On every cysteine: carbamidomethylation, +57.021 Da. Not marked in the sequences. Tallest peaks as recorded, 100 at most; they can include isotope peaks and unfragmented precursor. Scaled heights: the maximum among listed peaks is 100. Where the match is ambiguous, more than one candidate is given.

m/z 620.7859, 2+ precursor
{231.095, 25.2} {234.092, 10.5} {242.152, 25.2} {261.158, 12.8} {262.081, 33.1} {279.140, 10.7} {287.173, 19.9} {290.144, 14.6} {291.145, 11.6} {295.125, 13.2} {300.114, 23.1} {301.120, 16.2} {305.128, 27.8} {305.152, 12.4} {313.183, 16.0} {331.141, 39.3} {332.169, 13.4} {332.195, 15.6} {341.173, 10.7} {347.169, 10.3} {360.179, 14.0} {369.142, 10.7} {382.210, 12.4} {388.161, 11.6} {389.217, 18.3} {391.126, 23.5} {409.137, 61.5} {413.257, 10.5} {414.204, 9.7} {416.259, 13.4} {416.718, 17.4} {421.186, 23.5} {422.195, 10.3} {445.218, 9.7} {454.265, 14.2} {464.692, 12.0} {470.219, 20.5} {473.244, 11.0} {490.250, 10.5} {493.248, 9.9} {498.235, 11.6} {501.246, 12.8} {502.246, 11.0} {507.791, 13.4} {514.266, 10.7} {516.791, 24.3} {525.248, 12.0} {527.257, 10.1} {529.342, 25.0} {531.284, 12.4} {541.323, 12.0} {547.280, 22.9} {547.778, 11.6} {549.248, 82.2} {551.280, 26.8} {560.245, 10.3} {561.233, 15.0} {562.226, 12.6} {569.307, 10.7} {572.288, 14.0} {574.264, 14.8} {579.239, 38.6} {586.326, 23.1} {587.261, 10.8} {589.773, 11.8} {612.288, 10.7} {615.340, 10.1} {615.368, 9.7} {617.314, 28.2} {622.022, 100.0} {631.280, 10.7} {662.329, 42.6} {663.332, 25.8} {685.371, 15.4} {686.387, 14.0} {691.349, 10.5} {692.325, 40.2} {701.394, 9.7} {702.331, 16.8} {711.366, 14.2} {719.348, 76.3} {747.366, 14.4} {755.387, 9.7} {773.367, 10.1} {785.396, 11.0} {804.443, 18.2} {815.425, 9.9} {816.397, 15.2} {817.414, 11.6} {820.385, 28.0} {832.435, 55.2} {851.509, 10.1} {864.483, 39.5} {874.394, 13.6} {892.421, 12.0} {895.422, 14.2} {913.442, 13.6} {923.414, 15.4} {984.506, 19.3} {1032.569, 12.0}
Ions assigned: 409.14 = y3+ +CTE | 579.24 = y5+ +GL | 692.33 = y6+ +L | 820.39 = y7+ +Q | 421.19 = b4+ | 549.25 = b5+ +Q | 662.33 = b6+ +L | 719.35 = b7+ +G | 832.44 = b8+ +L | 231.10 = y2-H2O+ | 391.13 = y3-H2O+ | 561.23 = y5-H2O+ | 874.39 = y8-NH3+ | 702.33 = b7-NH3+ | 804.44 = a8+ | 313.18 = int. AQL | 331.14 = int. MAQ | 663.33 = b6+ M+1
Best candidate: FAMAQLGLCTE
Certainty: 99%
Not ruled out: none found
Modifications: only the fixed ones | Calculated monoisotopic mass: 1239.5628 Da | Precursor mass error: -4.5 ppm | Backbone bonds with an ion: 5 of 10 | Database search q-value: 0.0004 | Taxon: Caulobacter vibrioides | Specificity: one end was not made by the enzyme | Residues the ladder does not order: F1-A4, C9-E11

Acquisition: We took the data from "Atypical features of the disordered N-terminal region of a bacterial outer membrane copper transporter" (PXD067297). The sample analysed here came from Caulobacter vibrioides NA1000. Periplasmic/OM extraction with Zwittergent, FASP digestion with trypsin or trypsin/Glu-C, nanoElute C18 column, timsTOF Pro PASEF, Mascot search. Sample details: strain: NA1000; medium: PYE. enzyme=trypsin. Acquired on timsTOF Pro.